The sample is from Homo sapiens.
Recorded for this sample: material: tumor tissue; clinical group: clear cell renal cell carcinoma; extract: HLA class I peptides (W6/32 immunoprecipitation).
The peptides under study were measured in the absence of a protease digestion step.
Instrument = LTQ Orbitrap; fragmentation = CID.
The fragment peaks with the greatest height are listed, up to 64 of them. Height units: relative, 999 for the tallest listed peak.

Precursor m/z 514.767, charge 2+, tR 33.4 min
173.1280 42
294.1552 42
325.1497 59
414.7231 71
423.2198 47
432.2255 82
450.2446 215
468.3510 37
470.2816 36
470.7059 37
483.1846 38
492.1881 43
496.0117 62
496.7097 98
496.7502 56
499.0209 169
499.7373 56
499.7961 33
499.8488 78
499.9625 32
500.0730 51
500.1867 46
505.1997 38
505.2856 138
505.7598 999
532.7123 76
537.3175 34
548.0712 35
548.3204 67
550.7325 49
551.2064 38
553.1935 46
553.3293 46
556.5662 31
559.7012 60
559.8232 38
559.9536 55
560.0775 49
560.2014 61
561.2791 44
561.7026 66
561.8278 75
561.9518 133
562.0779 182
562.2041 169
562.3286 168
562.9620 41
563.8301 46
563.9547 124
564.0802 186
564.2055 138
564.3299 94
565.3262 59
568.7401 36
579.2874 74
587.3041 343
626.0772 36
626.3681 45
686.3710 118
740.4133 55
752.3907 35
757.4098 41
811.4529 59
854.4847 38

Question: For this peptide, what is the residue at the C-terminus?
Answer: Phenylalanine, symbol F.

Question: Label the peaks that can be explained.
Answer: y4 450.2446, y5 587.3041, y5++ 294.1552, y6 686.3710, y7 757.4098, y8++ 414.7231, b6 579.2874, b9++ 432.2255, b4-H2O 325.1497, b6-H2O 561.2791, b9-H2O++ 423.2198, p-H2O++ 505.7598

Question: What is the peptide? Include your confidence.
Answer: EAAAVHGARF
How sure: 99%

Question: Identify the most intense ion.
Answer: The peak at m/z 505.7598 is assigned to p-H2O++, which represents the whole peptide after loss of water.

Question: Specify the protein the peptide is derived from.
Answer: RNA-binding protein 26 (RBM26, Q5T8P6), residues 939 to 948.